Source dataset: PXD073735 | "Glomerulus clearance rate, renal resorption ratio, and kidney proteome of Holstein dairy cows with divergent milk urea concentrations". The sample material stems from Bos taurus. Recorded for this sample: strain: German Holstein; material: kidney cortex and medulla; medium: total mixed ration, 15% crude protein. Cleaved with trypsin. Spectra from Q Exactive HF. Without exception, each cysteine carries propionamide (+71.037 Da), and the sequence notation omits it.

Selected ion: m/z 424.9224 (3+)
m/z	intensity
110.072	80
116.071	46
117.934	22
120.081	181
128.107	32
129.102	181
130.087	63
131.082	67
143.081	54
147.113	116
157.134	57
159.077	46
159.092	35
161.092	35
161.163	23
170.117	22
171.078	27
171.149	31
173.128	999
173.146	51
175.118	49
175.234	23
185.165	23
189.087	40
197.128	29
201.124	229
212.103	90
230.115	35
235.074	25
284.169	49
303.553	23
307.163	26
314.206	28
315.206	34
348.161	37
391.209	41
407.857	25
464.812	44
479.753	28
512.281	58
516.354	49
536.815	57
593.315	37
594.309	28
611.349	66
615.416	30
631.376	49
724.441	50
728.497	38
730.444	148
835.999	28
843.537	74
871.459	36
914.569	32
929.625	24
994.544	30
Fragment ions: 147.11: y1; 631.38: y5; 730.44: y6; 843.54: y7; 914.57: y8; 536.82: y10++; 201.12: b2; 129.10: y1-H2O; 130.09: y1-NH3; 173.13: a2; 131.08: internal-AS-CO; 159.08: internal-AS; 212.10: internal-ASA-H2O; 230.12: internal-ASA
Best match: SIASAIVNELKK [99%]
Molecular formula: C56H101N15O18
Theoretical neutral mass: 1271.7449 Da
Precursor mass error: +0.4 ppm
Backbone bonds with an ion: 6 of 11
Neutral mass: 1271.745 Da